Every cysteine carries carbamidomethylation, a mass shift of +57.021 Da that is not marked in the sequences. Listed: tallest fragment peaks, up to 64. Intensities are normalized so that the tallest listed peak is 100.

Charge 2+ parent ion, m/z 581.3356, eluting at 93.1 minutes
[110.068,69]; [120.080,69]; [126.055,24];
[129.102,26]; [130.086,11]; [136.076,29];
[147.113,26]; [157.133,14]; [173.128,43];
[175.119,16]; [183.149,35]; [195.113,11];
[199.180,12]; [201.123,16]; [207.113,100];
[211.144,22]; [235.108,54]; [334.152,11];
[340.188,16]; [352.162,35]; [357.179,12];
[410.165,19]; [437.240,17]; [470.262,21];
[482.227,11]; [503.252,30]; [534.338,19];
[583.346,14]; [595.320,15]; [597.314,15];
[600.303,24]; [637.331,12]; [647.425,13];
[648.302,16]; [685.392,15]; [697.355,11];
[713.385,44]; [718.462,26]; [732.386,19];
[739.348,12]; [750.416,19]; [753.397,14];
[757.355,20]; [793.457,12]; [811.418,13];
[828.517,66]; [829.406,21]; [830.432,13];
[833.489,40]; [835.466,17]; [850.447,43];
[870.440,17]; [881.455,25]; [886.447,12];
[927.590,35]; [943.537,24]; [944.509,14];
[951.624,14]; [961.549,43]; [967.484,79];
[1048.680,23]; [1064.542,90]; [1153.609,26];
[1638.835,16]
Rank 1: SLQDALFVIR, probability 99%
Elemental formula: C53H88N14O15 | Intensity explained: 18% | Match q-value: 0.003 | Protein: T-complex protein 1 subunit epsilon (g.28449, A0A1B6FG46) | Position in protein: 427-436 | Measured neutral mass: 1160.657 Da
Peak annotations:
y1 +R: 175.119
y4 +FVI: 534.338
y5 +L: 647.425
y6 +A: 718.462
y7 +D: 833.489
y8 +Q: 961.549
b2 +SL: 201.123
y8-H2O: 943.537
a2: 173.128
Imm-F: 120.080

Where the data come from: Sample conditions: organism: Cuerna striata; material: spermatostyles (pooled from several males); extract: SDS-PAGE gel slice, in-gel tryptic digest; fraction: gel slice 3. The digest was prepared with trypsin. Source instrument: Orbitrap Fusion Lumos.